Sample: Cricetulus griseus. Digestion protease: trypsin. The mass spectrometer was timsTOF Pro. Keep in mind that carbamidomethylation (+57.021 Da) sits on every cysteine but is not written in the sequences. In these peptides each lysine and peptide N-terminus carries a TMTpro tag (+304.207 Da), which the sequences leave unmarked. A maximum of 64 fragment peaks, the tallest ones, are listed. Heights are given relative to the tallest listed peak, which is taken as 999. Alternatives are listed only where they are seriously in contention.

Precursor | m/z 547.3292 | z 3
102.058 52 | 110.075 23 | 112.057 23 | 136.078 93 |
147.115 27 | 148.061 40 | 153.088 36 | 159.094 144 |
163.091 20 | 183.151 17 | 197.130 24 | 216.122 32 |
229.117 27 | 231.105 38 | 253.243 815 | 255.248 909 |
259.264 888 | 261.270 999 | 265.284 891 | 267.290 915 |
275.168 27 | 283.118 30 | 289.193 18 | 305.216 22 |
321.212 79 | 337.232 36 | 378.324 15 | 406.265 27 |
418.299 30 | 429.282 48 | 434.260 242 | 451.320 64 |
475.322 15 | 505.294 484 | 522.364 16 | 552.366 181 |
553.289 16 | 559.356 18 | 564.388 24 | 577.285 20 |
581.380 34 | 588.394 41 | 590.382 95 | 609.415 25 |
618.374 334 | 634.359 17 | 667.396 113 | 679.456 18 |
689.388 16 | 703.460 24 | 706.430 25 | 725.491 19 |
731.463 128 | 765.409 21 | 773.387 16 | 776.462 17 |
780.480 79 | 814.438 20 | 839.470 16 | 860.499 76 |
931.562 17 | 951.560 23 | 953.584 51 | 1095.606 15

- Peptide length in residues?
  9 amino acid residues.

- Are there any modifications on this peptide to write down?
  No modification to report.

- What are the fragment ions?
  305.216,whole tag
406.265,a1+
434.260,b1+
451.320,y1+
505.294,b2+
552.366,y2+
590.382,a3+
618.374,b3+
667.396,y3+
731.463,b4+
780.480,y4+
860.499,b5+

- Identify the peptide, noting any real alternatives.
    EAILELDTK (confidence 99%)

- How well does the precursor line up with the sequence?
  theoretical_mz=547.3303; error=-1.9 ppm.

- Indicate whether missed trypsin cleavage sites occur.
  None.